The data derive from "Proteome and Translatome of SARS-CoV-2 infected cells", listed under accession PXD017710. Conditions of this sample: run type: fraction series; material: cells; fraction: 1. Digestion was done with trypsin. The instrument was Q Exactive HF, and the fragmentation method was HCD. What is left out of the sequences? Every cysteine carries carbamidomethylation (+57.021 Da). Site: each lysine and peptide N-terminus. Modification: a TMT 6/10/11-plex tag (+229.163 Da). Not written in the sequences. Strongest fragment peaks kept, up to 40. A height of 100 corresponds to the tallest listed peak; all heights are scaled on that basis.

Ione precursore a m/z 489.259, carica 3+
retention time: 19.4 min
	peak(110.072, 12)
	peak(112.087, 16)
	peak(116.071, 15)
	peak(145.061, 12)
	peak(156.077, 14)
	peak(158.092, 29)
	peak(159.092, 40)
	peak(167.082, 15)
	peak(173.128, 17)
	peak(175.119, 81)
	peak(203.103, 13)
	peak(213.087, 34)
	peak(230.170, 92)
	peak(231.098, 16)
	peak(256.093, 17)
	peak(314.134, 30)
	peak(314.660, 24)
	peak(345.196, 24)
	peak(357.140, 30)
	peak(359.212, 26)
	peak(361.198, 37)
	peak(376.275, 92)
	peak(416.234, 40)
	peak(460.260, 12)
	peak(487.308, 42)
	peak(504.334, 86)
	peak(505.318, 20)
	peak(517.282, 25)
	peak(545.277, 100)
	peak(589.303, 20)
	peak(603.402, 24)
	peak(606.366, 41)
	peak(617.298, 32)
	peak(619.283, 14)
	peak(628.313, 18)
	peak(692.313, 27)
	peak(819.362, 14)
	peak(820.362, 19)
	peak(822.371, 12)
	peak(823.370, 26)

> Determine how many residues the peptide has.
The peptide is 9 residues long.

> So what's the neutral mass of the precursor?
With 1.00728 as the proton mass, (m/z − 1.00728) × 3 = 1464.755 Da.

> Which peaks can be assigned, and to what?
  376.275 y1
  505.318 y2
  606.366 y3
  345.196 b1
  416.234 b2
  545.277 b3
  692.313 b4
  487.308 y2-H2O
  628.313 b4-CH4SO
  517.282 a3
  230.170 whole tag

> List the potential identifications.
{"DAEM(+15.99)PATEK": "99%"}

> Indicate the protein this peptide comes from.
Filamin-A (FLNA, P21333), residues 25 to 33.